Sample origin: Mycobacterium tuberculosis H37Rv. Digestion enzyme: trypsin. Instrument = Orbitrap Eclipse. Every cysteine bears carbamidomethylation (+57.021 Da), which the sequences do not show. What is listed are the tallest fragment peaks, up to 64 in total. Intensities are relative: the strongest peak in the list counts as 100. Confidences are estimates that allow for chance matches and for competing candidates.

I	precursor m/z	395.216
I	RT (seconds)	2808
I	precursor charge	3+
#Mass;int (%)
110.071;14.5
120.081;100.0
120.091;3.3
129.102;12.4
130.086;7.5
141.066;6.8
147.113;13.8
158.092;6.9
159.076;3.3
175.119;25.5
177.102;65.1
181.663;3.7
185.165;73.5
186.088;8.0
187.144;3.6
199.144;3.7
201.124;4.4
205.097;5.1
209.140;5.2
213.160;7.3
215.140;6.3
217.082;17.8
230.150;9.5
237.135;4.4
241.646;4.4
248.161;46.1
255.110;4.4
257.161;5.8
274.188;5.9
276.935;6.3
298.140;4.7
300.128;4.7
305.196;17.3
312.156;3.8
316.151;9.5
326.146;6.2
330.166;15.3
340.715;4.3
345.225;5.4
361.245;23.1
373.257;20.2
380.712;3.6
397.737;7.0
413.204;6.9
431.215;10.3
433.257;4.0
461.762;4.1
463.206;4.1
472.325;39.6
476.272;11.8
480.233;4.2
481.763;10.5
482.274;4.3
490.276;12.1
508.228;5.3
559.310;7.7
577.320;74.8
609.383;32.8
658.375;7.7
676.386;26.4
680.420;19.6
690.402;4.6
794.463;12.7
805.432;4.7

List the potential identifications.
{"GFGGANAHVVVR": 0.99}

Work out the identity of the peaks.
175.119  y1
274.188  y2
373.257  y3
472.325  y4
609.383  y5
305.196  y5²⁺
680.420  y6
340.715  y6²⁺
794.463  y7
397.737  y7²⁺
433.257  y8²⁺
461.762  y9²⁺
490.276  y10²⁺
205.097  b2
158.092  y1-NH3
257.161  y2-NH3
481.763  y10-NH3²⁺
177.102  a2
186.088  int(AN)
199.144  int(VV)
209.140  int(HV-CO)
237.135  int(HV)
300.128  int(GGAN)
110.071  H immonium
120.081  F immonium